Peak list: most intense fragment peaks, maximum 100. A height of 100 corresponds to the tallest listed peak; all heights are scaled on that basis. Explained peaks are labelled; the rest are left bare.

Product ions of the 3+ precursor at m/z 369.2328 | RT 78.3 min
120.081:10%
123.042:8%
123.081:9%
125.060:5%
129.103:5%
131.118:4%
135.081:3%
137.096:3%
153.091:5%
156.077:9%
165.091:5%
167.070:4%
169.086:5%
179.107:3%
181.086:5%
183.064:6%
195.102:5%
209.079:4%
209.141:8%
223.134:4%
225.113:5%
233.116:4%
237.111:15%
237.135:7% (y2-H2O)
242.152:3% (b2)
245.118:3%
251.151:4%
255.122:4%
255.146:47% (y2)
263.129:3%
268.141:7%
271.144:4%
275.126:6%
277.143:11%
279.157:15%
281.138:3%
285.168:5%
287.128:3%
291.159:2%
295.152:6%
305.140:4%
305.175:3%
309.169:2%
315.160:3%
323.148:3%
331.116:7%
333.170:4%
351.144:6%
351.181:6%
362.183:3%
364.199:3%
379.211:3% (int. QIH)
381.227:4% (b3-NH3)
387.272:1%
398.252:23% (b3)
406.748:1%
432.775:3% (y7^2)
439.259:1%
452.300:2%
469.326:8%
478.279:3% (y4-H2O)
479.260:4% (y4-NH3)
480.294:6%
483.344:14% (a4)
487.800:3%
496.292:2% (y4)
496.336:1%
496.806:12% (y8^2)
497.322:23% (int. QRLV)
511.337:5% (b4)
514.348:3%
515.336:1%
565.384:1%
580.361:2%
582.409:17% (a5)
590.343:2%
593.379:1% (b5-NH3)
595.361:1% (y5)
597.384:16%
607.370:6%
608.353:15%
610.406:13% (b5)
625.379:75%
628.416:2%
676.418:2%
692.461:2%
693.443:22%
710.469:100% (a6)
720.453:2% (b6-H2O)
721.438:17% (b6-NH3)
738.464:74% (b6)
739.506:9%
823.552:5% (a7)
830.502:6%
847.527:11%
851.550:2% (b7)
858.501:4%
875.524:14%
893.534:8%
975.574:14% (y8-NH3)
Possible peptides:
1) IQRLVQIHV, 99%
Mods: none
Elemental formula: C50H88N16O12
Theoretical neutral mass: 1104.6768 Da
Precursor mass error: -0.2 ppm
Cleavages seen: 7 of 8
Precursor neutral mass: 1104.677 Da

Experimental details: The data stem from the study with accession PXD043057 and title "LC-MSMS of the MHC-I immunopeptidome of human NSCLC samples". The sample derives from Homo sapiens. Recorded for this sample: material: lung tumor tissue; clinical group: non-small cell lung carcinoma; extract: MHC class I immunoprecipitation (W6/32), eluted peptides. Proteolytic digestion was not part of the sample preparation. MS used: orbitrap.